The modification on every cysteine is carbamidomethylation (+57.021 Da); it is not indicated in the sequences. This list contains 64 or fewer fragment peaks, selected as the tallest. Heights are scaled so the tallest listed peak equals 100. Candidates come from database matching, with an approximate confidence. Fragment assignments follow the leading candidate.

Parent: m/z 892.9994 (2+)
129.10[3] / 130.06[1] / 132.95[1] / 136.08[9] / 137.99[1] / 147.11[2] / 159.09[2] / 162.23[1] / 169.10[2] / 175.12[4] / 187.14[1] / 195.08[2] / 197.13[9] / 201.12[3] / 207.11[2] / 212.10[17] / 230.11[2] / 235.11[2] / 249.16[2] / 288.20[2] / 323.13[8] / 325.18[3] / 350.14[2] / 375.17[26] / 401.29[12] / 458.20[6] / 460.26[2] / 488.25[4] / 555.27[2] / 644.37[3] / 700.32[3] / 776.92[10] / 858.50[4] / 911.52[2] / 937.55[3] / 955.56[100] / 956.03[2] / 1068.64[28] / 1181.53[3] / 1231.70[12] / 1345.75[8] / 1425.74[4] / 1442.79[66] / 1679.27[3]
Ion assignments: 136.08 -> Imm-Y; 175.12 -> y1; 187.14 -> a2; 197.13 -> b2-H2O; 212.10 -> internal PN; 230.11 -> internal TQ; 288.20 -> y2; 325.18 -> b3-H2O; 375.17 -> internal PNY; 401.29 -> y3; 488.25 -> internal PNYL; 644.37 -> y5; 700.32 -> b6-NH3; 776.92 -> y13-H2O++; 858.50 -> y7; 937.55 -> y8-H2O; 955.56 -> y8; 1068.64 -> y9; 1231.70 -> y10; 1345.75 -> y11; 1442.79 -> y12
Interpretation: LTQPNYLPTLQDILR
Certainty: 99%
Next best: none found
Modified residues: none
Monoisotopic mass: 1783.9832 Da
Precursor mass error: +0.6 ppm
Share of listed intensity explained: 84%
Backbone bonds with an ion: 10 of 14
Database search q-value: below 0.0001
Protein's organism: Mytilus edulis
Neutral mass: 1783.984 Da

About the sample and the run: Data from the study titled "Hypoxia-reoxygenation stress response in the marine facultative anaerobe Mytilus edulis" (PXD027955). Sample from Mytilus edulis. The sample: material: digestive gland mitochondria; extract: phosphoprotein enrichment; treatment: normoxic control. Digest: trypsin. Instrument | Q Exactive.